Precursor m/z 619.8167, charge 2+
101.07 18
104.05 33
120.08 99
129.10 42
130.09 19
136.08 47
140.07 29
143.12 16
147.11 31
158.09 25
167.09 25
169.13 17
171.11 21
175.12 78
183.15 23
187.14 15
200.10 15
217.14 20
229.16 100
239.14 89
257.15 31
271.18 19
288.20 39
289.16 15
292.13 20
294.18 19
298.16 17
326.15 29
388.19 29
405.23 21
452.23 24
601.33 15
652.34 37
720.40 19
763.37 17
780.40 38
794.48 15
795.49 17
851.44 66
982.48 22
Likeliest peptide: [Acetyl]-TLMAQSIYGGR (99%)
PTMs: acetylation on the N-terminus
Theoretical neutral mass: 1237.6125 Da
Mass error: +5.1 ppm
Explained intensity: 54%
From protein: Cytoplasmic dynein 1 heavy chain 1 (DYNC1H1, Q14204)
Observed mass: 1237.619 Da
Annotated peaks:
229.16  a(2)
239.14  b(2)-H2O
175.12  y(1)
851.44  y(8)
136.08  imm(Y)
780.40  y(7)
652.34  y(6)
104.05  imm(M)
257.15  b(2)
388.19  b(3)
158.09  y(1)-NH3
452.23  y(4)
982.48  y(9)
101.07  imm(Q)
763.37  y(7)-NH3
200.10  internal AQ
289.16  y(3)

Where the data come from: This sample is of Homo sapiens origin. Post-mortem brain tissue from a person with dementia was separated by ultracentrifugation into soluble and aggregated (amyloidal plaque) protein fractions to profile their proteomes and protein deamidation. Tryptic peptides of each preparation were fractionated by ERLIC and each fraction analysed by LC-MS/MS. Recorded for this sample: run type: fraction series; material: post-mortem brain tissue; clinical group: dementia; fraction: ERLIC fraction 04. Protein cleavage by trypsin. Which fragmentation method? HCD.